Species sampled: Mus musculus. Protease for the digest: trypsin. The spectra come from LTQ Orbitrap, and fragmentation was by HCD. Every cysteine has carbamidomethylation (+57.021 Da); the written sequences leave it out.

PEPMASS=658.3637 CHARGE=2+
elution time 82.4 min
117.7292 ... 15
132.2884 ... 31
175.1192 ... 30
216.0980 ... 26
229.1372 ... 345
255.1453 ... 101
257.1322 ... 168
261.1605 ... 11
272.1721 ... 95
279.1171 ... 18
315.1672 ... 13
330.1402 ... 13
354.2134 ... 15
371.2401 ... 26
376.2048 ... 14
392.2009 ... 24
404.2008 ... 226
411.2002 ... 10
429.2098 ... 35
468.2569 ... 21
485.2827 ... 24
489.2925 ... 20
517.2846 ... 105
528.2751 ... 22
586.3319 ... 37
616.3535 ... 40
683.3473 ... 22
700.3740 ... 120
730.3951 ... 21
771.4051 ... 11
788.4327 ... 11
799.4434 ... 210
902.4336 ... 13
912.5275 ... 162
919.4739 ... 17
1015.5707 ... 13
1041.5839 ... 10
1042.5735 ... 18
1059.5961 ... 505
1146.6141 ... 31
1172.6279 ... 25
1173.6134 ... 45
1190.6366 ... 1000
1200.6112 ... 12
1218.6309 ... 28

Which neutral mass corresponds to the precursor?
(m/z − 1.00728) × 2 = 1314.713 Da.

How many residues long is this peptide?
Residue count: 11.

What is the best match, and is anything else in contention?
(+28.03)-PMFIVNTNVPR
ID confidence: 0.90

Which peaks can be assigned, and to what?
175.1192 is y1, 216.0980 is internal NT, 229.1372 is a2, 255.1453 is y2-NH3, 257.1322 is b2, 261.1605 is internal FI, 272.1721 is y2, 279.1171 is internal MF, 315.1672 is internal VNT, 330.1402 is internal NTN, 354.2134 is y3-NH3, 371.2401 is y3, 376.2048 is a3, 392.2009 is internal MFI, 404.2008 is b3, 429.2098 is internal VNTN, 468.2569 is y4-NH3, 485.2827 is y4, 489.2925 is a4, 517.2846 is b4, 586.3319 is y5, 616.3535 is b5, 683.3473 is y6-NH3, 700.3740 is y6, 730.3951 is b6, 799.4434 is y7, 912.5275 is y8, 1041.5839 is y9-H2O, 1042.5735 is y9-NH3, 1059.5961 is y9, 1172.6279 is y10-H2O, 1173.6134 is y10-NH3, 1190.6366 is y10

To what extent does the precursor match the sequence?
Theoretical m/z = 658.3632, thus error = +0.8 ppm.

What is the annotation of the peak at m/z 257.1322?
Ion b2 is the peak at m/z 257.1322: the first 2 residues (PM), charge 1+.

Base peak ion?
Assignment for m/z 1190.6366: y10, i.e. the last 10 residues (MFIVNTNVPR), charge 1+.

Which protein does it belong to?
Macrophage migration inhibitory factor (Mif, P34884), residues 2 to 12.